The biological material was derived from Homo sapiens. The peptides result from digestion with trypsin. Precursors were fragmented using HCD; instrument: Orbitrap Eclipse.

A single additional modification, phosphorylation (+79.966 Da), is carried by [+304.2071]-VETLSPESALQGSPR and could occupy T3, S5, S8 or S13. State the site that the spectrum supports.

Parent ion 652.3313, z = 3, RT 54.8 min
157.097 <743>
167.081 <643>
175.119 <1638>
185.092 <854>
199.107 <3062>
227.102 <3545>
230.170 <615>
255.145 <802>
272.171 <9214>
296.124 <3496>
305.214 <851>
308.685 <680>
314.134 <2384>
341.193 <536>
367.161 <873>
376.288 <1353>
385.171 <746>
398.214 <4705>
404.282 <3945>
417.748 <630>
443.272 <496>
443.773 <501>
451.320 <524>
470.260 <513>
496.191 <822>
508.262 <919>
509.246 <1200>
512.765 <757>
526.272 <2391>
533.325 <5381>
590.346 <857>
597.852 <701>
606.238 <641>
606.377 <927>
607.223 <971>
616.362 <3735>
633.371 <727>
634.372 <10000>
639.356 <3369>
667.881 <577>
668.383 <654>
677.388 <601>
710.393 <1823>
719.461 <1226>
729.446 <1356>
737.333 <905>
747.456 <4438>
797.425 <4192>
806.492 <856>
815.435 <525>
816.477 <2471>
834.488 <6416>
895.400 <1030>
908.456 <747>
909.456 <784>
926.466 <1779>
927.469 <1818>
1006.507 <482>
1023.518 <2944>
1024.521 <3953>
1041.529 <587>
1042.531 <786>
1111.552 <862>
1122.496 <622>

The peptide is [+304.2071]-VETLSPESALQGS[+79.9663]PR; the site is S13. Modification at S13 explains y4 at 496.191 and y6 at 737.333; modification at S8 does not. There is a fit between y6 at 737.333, b5 at 834.488 and y8 at 895.400 and S13, and none between y6 at 737.333, b5 at 834.488 and y8 at 895.400 and S5. The evidence from b3 at 634.372, b4 at 747.456 and b5 at 834.488 fits S13 and not T3.

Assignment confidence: 99%
Assigned peaks:
- 175.119: y1 +R
- 272.171: y2 +P
- 496.191: y4 +GS[+79.9663]
- 737.333: y6 +LQ
- 895.400: y8 +SA
- 404.282: b1 +[+304.2071]-V
- 533.325: b2 +E
- 634.372: b3 +T
- 747.456: b4 +L
- 834.488: b5 +S
- 255.145: y2-NH3
- 341.193: y3-H3PO4
- 398.214: y4-H3PO4
- 526.272: y5-H3PO4
- 606.238: y5-H2O
- 607.223: y5-NH3
- 639.356: y6-H3PO4
- 710.393: y7-H3PO4
- 797.425: y8-H3PO4
- 926.466: y9-H3PO4
- 1023.518: y10-H3PO4
- 616.362: b3-H2O
- 729.446: b4-H2O
- 816.477: b5-H2O
- 376.288: a1
- 606.377: a3
- 719.461: a4
- 806.492: a5
- 157.097: internal-SP-CO
- 167.081: internal-SP-H2O
- 185.092: internal-SP
- 199.107: internal-PE-CO
- 227.102: internal-PE
- 296.124: internal-SPE-H2O
- 314.134: internal-SPE
- 385.171: internal-PESA
- 305.214: intact tag
- 927.469: y9-H3PO4 13C